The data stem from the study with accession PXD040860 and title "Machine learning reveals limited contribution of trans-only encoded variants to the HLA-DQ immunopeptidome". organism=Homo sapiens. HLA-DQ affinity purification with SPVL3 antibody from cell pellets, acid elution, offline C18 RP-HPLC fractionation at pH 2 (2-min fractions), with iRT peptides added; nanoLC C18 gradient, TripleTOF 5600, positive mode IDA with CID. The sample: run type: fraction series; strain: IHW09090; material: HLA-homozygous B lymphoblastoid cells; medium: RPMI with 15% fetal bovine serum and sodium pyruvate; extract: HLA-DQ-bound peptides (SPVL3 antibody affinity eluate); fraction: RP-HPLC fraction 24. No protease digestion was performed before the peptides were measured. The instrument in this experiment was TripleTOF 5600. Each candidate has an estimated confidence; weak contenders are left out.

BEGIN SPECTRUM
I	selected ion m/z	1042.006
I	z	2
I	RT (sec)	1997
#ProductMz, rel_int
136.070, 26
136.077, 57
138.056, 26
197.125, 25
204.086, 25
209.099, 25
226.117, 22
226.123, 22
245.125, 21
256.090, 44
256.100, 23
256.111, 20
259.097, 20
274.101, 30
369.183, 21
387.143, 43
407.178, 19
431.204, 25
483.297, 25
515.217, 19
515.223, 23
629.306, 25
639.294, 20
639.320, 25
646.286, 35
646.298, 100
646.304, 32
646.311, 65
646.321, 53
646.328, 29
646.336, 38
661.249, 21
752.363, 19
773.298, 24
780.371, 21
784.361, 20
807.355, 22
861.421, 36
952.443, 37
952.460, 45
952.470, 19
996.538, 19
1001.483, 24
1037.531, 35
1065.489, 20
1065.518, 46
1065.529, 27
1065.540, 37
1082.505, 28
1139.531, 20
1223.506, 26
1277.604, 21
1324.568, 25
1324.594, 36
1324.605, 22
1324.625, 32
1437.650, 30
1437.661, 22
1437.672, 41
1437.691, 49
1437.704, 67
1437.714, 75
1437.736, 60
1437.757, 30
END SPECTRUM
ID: DGTVPFWAHAGNAIPSSDQI
Certainty: high, 90%
Could also be: n/a
PTMs: none
Intensity explained: 12%
Precursor neutral mass: 2081.997 Da
Residues whose order the peaks leave open: D1-T3, V4-A10, N12-A13, P15-I20
Annotation: {"646.304": "y6+", "1001.483": "y10+", "274.101": "b3+ +DGT", "1082.505": "b10+", "1139.531": "b11+ +G", "1324.605": "b13+ +NA", "1437.691": "b14+ +I", "256.090": "b3-H2O+"}